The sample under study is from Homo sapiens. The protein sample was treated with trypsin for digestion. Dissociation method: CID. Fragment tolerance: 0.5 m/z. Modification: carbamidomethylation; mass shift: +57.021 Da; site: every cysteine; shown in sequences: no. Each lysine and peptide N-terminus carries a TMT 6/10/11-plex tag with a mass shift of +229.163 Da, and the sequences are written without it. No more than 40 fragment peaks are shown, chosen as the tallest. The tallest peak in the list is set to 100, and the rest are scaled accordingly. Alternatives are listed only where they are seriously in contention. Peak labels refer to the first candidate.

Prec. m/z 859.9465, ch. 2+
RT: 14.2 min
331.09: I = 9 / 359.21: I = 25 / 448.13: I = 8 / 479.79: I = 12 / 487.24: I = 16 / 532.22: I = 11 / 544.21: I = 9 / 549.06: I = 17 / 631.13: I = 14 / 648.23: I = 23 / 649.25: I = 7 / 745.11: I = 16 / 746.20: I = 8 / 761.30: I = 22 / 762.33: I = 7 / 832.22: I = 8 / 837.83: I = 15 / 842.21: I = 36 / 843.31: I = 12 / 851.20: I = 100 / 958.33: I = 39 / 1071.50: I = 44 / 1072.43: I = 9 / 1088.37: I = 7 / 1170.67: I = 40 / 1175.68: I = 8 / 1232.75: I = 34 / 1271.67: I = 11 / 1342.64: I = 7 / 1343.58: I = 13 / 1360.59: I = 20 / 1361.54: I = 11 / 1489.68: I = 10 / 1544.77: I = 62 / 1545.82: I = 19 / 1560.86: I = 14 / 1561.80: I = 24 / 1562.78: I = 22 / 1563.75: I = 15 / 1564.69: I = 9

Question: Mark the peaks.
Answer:
  448.13 y4
  549.06 y5
  648.23 y6
  761.30 y7
  1088.37 y10
  1175.68 y11
  1232.75 y12
  1360.59 y13
  359.21 b1
  487.24 b2
  544.21 b3
  745.11 b5
  958.33 b7
  1071.50 b8
  1170.67 b9
  1271.67 b10
  1544.77 b13
  532.22 y5-NH3
  1342.64 y13-H2O
  1343.58 y13-NH3
  842.21 b6-NH3
  331.09 a1
  631.13 b4 or y6-NH3
  851.20 parent-H2O(2+)
  649.25 y6 isotope
  746.20 b5 isotope
  762.33 y7 isotope
  843.31 b6-NH3 isotope
  1072.43 b8 isotope
  1361.54 y13 isotope
  1545.82 b13 isotope

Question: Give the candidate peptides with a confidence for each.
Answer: {"EQGSNNVIVTSADR": "almost certain"}